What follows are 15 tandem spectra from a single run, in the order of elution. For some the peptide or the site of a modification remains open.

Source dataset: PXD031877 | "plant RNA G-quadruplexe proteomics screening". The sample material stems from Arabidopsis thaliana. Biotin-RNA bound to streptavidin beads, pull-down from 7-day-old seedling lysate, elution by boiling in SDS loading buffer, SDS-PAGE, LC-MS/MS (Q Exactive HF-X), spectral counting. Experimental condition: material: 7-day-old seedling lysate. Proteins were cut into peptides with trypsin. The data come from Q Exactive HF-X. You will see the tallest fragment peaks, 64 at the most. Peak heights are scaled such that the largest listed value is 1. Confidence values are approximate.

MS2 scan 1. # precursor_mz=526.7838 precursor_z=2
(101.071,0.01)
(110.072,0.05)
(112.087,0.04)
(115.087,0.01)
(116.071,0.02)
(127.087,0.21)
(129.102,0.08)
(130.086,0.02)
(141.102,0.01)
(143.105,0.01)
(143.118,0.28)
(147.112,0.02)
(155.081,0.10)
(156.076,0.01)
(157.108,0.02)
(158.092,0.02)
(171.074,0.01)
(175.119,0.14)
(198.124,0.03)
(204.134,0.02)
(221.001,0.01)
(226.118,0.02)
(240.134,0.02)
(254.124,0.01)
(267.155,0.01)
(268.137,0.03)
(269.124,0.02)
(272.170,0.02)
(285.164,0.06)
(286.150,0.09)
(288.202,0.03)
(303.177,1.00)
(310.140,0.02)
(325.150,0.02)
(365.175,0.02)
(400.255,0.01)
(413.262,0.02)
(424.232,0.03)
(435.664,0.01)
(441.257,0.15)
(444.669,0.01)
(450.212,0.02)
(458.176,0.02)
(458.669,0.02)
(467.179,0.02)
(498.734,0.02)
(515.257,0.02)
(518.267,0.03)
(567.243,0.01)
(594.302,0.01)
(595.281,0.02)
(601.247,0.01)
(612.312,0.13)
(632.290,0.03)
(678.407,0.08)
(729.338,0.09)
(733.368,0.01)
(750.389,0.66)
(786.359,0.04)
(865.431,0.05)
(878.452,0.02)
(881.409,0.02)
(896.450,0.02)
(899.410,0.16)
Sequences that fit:
* [Carbamidomethyl]-LNRPPDQR, tentative, 50%
Neutral mass: 1051.553 Da
Marked peaks: 101.071: immonium Q; 112.087: immonium R-NH3; 143.118: a1+; 157.108: y1-H2O+; 158.092: y1-NH3+; 175.119: y1+; 286.150: y2-NH3+; 303.177: y2+; 310.140: int PPD; 413.262: a3+; 424.232: b3-NH3+; 441.257: b3+; 515.257: y4+; 518.267: prec-NH3++; 594.302: y5-H2O+; 595.281: y5-NH3+; 612.312: y5+; 733.368: b6-NH3+; 750.389: b6+; 865.431: y7-NH3+; 878.452: b7+

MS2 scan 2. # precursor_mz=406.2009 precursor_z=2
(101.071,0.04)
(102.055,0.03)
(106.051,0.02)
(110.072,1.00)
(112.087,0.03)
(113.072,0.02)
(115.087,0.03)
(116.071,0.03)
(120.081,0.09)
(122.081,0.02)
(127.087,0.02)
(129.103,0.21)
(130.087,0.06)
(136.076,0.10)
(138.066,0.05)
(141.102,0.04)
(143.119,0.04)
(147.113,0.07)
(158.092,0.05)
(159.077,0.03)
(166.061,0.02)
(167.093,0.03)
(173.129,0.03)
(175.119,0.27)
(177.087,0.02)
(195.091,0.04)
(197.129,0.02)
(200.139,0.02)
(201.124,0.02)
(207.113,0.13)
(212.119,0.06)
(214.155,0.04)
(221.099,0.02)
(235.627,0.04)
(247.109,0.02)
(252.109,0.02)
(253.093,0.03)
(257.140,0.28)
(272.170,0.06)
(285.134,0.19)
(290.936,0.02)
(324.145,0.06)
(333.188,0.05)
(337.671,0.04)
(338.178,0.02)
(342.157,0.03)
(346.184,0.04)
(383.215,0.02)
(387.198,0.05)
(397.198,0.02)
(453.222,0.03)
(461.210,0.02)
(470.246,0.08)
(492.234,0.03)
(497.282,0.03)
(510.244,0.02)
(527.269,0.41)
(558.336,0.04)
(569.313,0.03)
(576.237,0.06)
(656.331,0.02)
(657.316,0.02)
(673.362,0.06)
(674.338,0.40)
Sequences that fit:
* HFGHGTR, confident, 98%
Formula: C35H50N14O9 | Neutral mass: 810.387 Da | Order not shown by the fragments: G5-T6
Marked peaks: 110.072: immonium H; 112.087: immonium R-NH3; 120.081: immonium F; 158.092: y1-NH3+; 159.077: int GT; 175.119: y1+; 235.627: y4++; 252.109: int GHG; 257.140: a2+; 285.134: b2+; 324.145: b3-H2O+; 333.188: y3+; 337.671: y6++; 342.157: b3+; 397.198: prec-H2O++; 453.222: y4-NH3+; 470.246: y4+; 510.244: y5-NH3+; 527.269: y5+; 656.331: y6-H2O+; 657.316: y6-NH3+; 674.338: y6+

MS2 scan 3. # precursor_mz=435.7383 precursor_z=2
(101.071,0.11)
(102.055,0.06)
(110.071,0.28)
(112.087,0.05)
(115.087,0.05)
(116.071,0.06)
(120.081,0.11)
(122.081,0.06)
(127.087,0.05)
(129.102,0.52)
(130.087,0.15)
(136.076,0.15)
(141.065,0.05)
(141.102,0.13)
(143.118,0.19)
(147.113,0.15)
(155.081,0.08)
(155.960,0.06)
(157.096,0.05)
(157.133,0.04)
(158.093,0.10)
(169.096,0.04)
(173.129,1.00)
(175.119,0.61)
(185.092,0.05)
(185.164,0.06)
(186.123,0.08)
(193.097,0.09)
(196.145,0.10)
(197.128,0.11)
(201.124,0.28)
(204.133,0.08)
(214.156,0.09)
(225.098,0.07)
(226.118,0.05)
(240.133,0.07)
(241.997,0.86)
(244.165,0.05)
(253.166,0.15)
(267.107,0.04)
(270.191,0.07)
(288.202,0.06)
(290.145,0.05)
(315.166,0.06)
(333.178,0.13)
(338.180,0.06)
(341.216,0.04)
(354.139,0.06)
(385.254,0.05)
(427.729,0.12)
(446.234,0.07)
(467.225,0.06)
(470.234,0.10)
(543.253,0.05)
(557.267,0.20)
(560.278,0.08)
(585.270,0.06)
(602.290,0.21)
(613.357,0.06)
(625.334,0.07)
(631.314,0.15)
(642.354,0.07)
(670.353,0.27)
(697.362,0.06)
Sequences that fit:
* SLLSHE[Carbamidomethyl]K, leaning, 75%
Neutral mass: 869.462 Da
Marked peaks: 110.071: immonium H; 129.102: y1-H2O+; 130.087: y1-NH3+; 147.113: y1+; 173.129: a2+; 201.124: b2+; 315.166: y2-H2O+; 333.178: y2+; 470.234: y3+; 557.267: y4+; 670.353: y5+

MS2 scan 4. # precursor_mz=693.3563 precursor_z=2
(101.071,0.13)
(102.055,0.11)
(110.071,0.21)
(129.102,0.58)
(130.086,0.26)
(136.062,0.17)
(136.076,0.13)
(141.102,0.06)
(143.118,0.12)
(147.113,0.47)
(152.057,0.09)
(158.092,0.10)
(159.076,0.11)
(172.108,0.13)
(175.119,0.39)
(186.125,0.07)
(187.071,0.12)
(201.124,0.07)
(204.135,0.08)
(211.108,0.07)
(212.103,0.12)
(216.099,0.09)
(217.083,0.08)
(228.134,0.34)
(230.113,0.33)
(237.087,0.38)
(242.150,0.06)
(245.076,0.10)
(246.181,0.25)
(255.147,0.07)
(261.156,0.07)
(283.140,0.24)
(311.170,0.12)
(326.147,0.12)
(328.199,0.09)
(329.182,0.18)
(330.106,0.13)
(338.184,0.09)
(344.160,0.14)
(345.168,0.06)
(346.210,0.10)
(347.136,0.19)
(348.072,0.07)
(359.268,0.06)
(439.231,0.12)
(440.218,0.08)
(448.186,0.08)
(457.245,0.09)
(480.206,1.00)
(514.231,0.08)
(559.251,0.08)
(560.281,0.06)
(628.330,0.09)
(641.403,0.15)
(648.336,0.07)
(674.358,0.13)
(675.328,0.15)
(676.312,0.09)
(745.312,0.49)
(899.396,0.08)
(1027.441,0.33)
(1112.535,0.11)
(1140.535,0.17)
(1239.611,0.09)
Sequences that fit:
* [Carbamidomethyl]-SREEGEPGQIVK, doubtful, 20%
* SRE[Carbamidomethyl]EGEPGQIVK, doubtful, 15%
* SREE[Carbamidomethyl]GEPGQIVK, doubtful, 15%
* SREEGE[Carbamidomethyl]PGQIVK, doubtful, 10%
Neutral mass: 1384.698 Da
Marked peaks, taking the likeliest candidate: 101.071: immonium Q; 102.055: immonium E; 129.102: y1-H2O+; 130.086: y1-NH3+; 147.113: y1+; 246.181: y2+; 283.140: int PGQ; 359.268: y3+; 514.231: b9++; 559.251: b4+; 641.403: y6+; 745.312: b6+; 899.396: b8+; 1027.441: b9+; 1112.535: a10+; 1140.535: b10+; 1239.611: b11+

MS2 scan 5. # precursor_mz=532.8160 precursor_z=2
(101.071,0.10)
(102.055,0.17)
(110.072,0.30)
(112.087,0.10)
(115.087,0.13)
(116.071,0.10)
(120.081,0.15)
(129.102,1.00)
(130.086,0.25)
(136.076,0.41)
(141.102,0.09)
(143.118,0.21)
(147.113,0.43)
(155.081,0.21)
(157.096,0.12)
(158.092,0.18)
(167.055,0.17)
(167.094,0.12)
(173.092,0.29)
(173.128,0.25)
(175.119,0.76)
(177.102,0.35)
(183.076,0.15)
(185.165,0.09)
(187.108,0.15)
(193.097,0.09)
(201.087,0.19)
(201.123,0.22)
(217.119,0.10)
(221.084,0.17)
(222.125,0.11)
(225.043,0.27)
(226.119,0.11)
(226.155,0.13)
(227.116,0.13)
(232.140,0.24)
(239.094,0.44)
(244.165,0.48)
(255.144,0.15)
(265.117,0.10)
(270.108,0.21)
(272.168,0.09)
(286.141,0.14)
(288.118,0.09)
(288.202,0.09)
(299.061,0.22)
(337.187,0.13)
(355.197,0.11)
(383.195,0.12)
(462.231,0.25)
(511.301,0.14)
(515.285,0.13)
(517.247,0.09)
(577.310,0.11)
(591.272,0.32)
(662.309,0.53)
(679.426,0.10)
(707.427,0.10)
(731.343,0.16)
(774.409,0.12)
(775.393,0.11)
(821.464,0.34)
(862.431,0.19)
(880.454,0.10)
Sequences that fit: no peptide assigned
Neutral mass: 1063.617 Da

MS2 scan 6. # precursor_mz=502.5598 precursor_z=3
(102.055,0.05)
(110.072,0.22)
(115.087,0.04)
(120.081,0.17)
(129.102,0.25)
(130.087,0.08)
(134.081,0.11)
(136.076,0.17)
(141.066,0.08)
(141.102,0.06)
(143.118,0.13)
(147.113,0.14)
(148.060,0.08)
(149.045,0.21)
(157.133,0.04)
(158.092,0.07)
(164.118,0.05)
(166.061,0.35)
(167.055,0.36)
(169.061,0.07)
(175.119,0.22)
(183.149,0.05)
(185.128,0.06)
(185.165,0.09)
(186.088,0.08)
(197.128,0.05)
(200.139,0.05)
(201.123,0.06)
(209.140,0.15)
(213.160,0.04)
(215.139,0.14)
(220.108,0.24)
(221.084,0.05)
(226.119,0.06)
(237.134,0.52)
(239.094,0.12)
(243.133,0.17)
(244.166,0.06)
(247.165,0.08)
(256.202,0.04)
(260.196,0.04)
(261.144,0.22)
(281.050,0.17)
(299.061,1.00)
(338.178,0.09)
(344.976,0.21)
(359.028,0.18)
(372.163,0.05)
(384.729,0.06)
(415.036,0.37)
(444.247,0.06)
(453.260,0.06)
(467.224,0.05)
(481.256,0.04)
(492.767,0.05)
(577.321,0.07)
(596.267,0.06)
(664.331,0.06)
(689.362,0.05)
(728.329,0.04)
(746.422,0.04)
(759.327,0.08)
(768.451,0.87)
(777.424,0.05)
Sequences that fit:
* ANFNDK[Carbamidomethyl]YEEYR, doubtful, 20%
* ANFND[Carbamidomethyl]KYEEYR, doubtful, 15%
Neutral mass: 1504.658 Da
Marked peaks, taking the likeliest candidate: 102.055: immonium E; 120.081: immonium F; 136.076: immonium Y; 158.092: a2+; 169.061: b2-NH3+; 175.119: y1+; 186.088: b2+; 338.178: y2+; 467.224: y3+; 596.267: y4+; 759.327: y5+

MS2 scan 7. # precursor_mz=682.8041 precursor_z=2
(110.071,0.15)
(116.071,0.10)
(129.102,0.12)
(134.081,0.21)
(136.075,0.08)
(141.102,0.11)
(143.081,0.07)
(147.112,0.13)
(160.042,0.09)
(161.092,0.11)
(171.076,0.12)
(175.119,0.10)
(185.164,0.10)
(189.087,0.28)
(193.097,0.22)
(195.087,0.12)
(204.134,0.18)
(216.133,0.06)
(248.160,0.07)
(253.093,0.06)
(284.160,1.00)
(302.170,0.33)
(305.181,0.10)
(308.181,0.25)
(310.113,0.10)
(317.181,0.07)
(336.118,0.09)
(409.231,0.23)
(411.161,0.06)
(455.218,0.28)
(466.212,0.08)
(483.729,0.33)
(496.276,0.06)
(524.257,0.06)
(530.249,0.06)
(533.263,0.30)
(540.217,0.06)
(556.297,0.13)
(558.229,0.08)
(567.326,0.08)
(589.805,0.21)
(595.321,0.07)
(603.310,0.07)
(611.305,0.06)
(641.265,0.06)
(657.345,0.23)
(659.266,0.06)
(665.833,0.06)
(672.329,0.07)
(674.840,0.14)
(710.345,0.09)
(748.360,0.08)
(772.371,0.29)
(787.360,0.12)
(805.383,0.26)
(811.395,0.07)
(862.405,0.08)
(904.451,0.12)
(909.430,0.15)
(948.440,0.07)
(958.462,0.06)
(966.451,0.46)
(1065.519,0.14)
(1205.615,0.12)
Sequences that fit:
* [Carbamidomethyl]-YDEIDAAPEER, doubtful, 35%
Neutral mass: 1363.594 Da
Marked peaks: 136.075: immonium Y; 175.119: y1+; 193.097: a1+; 336.118: b2+; 672.329: y6+; 787.360: y7+

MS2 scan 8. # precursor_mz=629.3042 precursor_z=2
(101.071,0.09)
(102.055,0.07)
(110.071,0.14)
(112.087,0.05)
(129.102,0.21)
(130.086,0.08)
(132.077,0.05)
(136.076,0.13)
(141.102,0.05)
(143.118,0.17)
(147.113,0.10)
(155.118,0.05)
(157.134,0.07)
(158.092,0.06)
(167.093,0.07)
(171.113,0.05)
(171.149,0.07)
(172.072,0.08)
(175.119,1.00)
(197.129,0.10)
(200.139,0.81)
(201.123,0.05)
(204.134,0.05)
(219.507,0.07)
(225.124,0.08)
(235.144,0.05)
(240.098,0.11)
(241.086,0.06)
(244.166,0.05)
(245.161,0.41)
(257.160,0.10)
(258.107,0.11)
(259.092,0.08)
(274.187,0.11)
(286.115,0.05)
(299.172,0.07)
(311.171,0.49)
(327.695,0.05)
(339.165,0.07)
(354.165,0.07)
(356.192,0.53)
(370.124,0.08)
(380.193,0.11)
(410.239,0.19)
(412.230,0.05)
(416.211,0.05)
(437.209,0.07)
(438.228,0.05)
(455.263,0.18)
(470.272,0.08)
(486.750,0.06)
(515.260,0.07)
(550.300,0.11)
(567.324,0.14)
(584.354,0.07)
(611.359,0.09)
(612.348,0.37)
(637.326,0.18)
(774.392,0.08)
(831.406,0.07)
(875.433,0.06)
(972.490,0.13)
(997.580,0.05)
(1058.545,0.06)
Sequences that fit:
* [Carbamidomethyl]-GGNPTHSIFDR, tentative, 60%
Neutral mass: 1256.594 Da
Marked peaks: 110.071: immonium H; 112.087: immonium R-NH3; 158.092: y1-NH3+; 172.072: b2+; 175.119: y1+; 286.115: b3+; 437.209: y3+; 438.228: y7++; 486.750: y8++; 550.300: y4+; 637.326: y5+; 774.392: y6+; 875.433: y7+; 972.490: y8+

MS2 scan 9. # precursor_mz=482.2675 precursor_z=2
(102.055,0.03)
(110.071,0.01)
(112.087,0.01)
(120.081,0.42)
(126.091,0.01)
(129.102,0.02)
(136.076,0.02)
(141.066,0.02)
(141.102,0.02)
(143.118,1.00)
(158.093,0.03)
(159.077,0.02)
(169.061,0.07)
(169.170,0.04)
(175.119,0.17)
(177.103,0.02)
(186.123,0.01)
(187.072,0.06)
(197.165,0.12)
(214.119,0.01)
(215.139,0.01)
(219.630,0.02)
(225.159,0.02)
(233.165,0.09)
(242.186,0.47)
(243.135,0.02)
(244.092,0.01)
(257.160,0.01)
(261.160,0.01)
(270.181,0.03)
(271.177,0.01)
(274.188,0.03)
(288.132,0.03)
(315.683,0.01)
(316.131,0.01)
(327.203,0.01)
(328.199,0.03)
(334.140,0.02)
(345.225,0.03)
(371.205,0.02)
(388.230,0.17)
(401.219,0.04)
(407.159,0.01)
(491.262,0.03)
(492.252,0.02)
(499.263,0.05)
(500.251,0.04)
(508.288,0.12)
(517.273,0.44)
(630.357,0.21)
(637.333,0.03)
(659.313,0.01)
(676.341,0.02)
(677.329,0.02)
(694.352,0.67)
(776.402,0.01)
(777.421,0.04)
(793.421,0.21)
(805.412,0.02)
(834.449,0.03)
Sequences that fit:
* [Carbamidomethyl]-LVGEYGLR, fairly confident, 90%
Formula: C43H70N12O13 | Neutral mass: 962.520 Da | Order not shown by the fragments: G6-L7
Marked peaks: 102.055: immonium E; 112.087: immonium R-NH3; 136.076: immonium Y; 143.118: a1+; 158.093: y1-NH3+; 159.077: int GE-CO; 169.061: int GE-H2O; 175.119: y1+; 187.072: int GE; 242.186: a2+; 270.181: b2+; 271.177: y2-NH3+; 327.203: b3+; 328.199: y3-NH3+; 345.225: y3+; 407.159: int GEYG; 491.262: y4-NH3+; 508.288: y4+; 637.333: y5+; 677.329: y6-NH3+; 694.352: y6+; 793.421: y7+

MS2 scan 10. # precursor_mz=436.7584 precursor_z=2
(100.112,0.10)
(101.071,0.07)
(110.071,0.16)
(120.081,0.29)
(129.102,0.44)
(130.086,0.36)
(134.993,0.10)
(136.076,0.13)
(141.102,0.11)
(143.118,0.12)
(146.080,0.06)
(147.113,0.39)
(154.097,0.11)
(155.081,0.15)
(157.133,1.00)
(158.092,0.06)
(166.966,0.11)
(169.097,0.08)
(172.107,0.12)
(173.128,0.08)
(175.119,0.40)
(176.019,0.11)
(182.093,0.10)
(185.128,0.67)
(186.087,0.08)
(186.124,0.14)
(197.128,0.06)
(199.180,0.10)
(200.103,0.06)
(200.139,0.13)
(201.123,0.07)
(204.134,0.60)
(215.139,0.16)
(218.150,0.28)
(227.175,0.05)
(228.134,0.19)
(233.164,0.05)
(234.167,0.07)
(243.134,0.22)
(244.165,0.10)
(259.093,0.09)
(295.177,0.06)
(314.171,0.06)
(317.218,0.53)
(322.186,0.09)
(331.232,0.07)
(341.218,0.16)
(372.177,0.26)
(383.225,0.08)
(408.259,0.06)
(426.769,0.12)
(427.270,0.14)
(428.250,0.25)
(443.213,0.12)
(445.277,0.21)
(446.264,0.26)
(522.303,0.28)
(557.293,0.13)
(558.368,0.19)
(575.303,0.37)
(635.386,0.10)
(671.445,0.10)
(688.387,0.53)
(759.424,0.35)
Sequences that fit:
* LALEE[Carbamidomethyl]IK, doubtful, 20%
* LALEEIK[Carbamidomethyl], doubtful, 5%
Neutral mass: 871.502 Da
Marked peaks, taking the likeliest candidate: 129.102: y1-H2O+; 130.086: y1-NH3+; 147.113: y1+; 157.133: a2+; 185.128: b2+; 314.171: int ALE; 428.250: y3-H2O+; 446.264: y3+; 557.293: y4-H2O+; 575.303: y4+; 688.387: y5+; 759.424: y6+

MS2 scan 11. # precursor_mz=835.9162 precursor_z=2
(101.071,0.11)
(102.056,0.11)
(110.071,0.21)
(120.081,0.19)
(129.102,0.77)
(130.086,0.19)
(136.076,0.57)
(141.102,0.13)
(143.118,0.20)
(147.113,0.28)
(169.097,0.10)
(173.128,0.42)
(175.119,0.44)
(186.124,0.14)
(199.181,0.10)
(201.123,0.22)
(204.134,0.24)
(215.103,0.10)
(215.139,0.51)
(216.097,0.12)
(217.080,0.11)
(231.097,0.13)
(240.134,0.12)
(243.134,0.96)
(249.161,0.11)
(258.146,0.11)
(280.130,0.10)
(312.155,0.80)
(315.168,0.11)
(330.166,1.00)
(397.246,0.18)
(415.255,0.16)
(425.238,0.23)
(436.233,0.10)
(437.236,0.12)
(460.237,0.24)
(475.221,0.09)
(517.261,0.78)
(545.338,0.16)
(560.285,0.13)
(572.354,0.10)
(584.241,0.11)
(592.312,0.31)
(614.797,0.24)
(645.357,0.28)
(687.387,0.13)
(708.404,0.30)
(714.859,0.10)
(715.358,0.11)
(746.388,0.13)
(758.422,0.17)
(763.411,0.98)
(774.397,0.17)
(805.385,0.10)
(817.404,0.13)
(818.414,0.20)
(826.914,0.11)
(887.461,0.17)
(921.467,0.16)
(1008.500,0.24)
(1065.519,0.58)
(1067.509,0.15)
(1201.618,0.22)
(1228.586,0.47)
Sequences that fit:
* LESIYGSFEKPSE[Carbamidomethyl]K, tentative, 60%
* LESIYGSFEK[Carbamidomethyl]PSEK, doubtful, 10%
Neutral mass: 1669.818 Da
Marked peaks, taking the likeliest candidate: 102.056: immonium E; 120.081: immonium F; 129.102: y1-H2O+; 130.086: y1-NH3+; 136.076: immonium Y; 147.113: y1+; 173.128: int SI-CO; 201.123: int SI; 215.139: a2+; 217.080: int ES; 240.134: int EK-H2O; 243.134: b2+; 258.146: int EK; 312.155: b3-H2O+; 315.168: y2-H2O+; 330.166: b3+; 425.238: b4-H2O+; 517.261: y4+; 614.797: y10++; 645.357: y5+; 714.859: y12++; 715.358: y12++ 13C; 774.397: y6+; 826.914: prec-H2O++; 921.467: y7+; 1008.500: y8+; 1065.519: y9+; 1228.586: y10+

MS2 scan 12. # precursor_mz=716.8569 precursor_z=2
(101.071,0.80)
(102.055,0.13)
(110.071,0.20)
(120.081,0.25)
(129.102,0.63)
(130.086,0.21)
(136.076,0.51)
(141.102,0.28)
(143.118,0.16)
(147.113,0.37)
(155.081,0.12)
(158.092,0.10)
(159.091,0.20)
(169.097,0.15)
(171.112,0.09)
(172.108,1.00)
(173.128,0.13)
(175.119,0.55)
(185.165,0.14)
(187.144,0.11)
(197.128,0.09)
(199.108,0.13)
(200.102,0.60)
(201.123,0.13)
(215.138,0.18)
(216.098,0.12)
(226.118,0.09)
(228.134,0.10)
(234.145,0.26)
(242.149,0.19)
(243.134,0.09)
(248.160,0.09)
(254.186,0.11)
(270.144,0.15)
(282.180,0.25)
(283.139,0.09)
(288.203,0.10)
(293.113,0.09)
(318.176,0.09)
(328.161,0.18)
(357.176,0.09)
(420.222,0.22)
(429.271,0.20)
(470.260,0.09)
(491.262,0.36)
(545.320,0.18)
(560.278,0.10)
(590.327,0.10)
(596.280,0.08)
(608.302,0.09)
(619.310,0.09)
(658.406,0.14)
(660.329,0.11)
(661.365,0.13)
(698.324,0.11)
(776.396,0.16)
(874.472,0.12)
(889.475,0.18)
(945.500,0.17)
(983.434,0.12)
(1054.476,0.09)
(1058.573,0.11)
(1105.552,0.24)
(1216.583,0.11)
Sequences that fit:
* [Carbamidomethyl]-AAQSEIDAVAWSK, leaning, 70%
Neutral mass: 1431.699 Da
Marked peaks: 101.071: a1+; 102.055: immonium E; 129.102: y1-H2O+; 130.086: y1-NH3+; 143.118: int AV-CO; 147.113: y1+; 159.091: immonium W; 171.112: int AV; 172.108: a2+; 200.102: b2+; 215.138: int EI-CO; 216.098: int QS; 234.145: y2+; 242.149: int AVA; 243.134: int EI; 328.161: b3+; 357.176: int DAVA; 420.222: y3+; 491.262: y4+; 590.327: y5+; 608.302: y11-H2O++; 661.365: y6+; 776.396: y7+; 889.475: y8+; 1105.552: y10+; 1216.583: y11-NH3+

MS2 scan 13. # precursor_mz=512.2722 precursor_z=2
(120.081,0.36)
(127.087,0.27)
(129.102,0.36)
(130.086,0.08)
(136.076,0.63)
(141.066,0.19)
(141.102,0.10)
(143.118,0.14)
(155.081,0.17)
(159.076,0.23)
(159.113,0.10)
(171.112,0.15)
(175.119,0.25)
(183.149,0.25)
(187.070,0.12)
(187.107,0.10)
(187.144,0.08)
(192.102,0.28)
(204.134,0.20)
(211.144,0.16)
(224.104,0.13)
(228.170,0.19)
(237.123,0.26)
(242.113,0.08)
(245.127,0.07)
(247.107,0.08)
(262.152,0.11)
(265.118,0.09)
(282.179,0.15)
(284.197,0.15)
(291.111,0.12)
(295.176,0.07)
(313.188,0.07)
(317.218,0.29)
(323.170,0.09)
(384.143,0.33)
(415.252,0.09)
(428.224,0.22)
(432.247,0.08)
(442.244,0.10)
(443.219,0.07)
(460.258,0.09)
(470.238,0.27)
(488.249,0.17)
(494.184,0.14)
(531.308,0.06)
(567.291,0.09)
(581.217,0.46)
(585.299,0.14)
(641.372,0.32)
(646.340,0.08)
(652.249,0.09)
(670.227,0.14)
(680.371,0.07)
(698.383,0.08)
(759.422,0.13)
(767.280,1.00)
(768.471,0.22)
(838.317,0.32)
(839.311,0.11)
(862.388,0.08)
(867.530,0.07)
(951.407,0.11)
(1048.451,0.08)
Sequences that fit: no confident match
Neutral mass: 1022.530 Da

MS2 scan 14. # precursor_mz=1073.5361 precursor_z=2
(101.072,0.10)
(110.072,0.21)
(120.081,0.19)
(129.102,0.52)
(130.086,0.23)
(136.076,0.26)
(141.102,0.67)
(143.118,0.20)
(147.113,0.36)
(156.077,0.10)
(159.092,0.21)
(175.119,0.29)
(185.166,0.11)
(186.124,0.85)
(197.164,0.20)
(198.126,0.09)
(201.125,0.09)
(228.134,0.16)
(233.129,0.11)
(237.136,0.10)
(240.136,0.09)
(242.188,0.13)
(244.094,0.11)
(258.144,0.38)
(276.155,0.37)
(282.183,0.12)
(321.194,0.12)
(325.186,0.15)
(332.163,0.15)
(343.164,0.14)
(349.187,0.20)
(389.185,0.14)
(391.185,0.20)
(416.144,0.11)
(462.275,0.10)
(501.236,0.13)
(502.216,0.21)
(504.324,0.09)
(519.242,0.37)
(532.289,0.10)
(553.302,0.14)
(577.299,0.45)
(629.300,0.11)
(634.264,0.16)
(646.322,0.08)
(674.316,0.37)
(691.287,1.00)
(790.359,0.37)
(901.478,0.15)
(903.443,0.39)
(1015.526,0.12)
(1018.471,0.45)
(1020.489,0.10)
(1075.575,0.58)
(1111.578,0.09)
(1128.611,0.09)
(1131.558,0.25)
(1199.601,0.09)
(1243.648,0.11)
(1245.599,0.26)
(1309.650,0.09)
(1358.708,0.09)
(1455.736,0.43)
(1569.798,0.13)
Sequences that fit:
* [Carbamidomethyl]-KYLDNPLNIDLVGDQDEK, leaning, 80%
* K[Carbamidomethyl]YLDNPLNIDLVGDQDEK, doubtful, 10%
Neutral mass: 2145.058 Da
Marked peaks, taking the likeliest candidate: 101.072: immonium Q; 129.102: y1-H2O+; 130.086: y1-NH3+; 136.076: immonium Y; 147.113: y1+; 186.124: b1+; 228.134: int LN; 244.094: int DQ; 258.144: y2-H2O+; 276.155: y2+; 321.194: a2+; 325.186: int NPL; 332.163: b2-NH3+; 343.164: int LDN; 349.187: b2+; 391.185: y3+; 416.144: int GDQD; 462.275: b3+; 501.236: y4-H2O+; 502.216: y4-NH3+; 519.242: y4+; 553.302: int PLNID; 577.299: b4+; 634.264: y5+; 674.316: b5-NH3+; 691.287: y6+; 790.359: y7+; 901.478: b7+; 903.443: y8+; 1015.526: b8+; 1018.471: y9+; 1111.578: b9-NH3+; 1128.611: b9+; 1131.558: y10+; 1243.648: b10+; 1245.599: y11+; 1455.736: y13+; 1569.798: y14+

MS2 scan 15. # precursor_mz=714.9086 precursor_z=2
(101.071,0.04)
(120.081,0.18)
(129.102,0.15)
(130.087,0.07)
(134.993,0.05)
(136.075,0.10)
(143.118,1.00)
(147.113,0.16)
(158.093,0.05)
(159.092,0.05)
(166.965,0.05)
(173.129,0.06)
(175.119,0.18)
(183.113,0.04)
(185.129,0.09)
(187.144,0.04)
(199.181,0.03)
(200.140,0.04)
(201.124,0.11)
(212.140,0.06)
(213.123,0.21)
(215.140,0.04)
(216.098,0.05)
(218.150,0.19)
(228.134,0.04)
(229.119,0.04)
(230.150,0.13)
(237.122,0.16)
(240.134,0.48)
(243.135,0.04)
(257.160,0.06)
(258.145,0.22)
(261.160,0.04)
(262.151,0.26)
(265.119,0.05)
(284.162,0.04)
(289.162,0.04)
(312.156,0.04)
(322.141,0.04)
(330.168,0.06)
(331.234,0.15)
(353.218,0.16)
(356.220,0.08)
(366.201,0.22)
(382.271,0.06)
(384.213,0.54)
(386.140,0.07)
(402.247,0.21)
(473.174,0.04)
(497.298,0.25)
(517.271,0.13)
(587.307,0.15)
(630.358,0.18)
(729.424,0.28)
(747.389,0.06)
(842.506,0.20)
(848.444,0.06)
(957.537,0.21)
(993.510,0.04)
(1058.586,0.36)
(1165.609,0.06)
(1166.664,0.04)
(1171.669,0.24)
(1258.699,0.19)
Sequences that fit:
* [Carbamidomethyl]-LSLTDIVIDINR, fairly confident, 85%
Formula: C62H109N17O21 | Neutral mass: 1427.803 Da | Order not shown by the fragments: none
Marked peaks: 143.118: a1+; 158.093: y1-NH3+; 173.129: int SL-CO; 175.119: y1+; 183.113: int SL-H2O; 187.144: int LT-CO; 200.140: int IN-CO; 201.124: int SL; 215.140: int LT; 228.134: int IN; 229.119: int DI; 230.150: a2+; 240.134: b2-H2O+; 258.145: b2+; 289.162: y2+; 312.156: int LTD-H2O; 330.168: int LTD; 353.218: b3-H2O+; 402.247: y3+; 517.271: y4+; 587.307: b5+; 630.358: y5+; 729.424: y6+; 842.506: y7+; 957.537: y8+; 1058.586: y9+; 1171.669: y10+; 1258.699: y11+